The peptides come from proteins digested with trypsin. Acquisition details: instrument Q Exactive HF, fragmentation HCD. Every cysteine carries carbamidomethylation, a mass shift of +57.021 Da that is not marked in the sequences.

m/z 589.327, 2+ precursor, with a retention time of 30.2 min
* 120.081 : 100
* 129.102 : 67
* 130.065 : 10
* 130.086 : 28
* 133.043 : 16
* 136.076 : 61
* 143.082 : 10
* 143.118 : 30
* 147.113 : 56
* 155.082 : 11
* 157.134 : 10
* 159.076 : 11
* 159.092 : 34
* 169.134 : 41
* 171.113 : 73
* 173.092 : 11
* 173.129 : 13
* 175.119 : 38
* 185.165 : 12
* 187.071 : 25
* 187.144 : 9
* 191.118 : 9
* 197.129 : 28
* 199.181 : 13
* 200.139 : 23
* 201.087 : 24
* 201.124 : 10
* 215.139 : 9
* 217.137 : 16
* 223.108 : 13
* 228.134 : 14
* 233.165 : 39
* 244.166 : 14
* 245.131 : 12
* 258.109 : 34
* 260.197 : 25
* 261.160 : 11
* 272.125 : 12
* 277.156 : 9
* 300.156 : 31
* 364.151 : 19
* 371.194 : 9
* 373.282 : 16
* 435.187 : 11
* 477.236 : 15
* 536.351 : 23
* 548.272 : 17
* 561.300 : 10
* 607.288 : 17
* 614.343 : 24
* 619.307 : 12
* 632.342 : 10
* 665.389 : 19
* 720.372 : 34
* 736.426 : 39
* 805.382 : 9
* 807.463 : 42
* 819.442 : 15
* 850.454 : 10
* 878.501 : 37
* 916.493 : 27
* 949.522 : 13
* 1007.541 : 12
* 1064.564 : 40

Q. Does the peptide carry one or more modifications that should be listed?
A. No, nothing to report.

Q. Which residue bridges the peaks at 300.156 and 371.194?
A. They sit 71.038 apart, and that matches alanine (A) (residue mass 71.037).

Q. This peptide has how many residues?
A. A total of 11 residues.

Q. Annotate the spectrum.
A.
y1-H2O	129.102
y1-NH3	130.086
Y immonium	136.076
a2	143.118
y1	147.113
b2	171.113
internal GEA	258.109
y2	260.197
internal EAA	272.125
b3	300.156
internal AEY	364.151
b4	371.194
y3	373.282
internal AAEY	435.187
internal AEYL	477.236
y5	665.389
y6	736.426
b8	805.382
y7	807.463
y8	878.501
y9	1007.541
y10	1064.564

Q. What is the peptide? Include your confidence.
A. LGEAAAEYLIK [0.99]

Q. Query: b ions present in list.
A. b2, b3, b4 and b8.

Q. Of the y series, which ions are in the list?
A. y1, y2, y3, y5, y6, y7, y8, y9 and y10.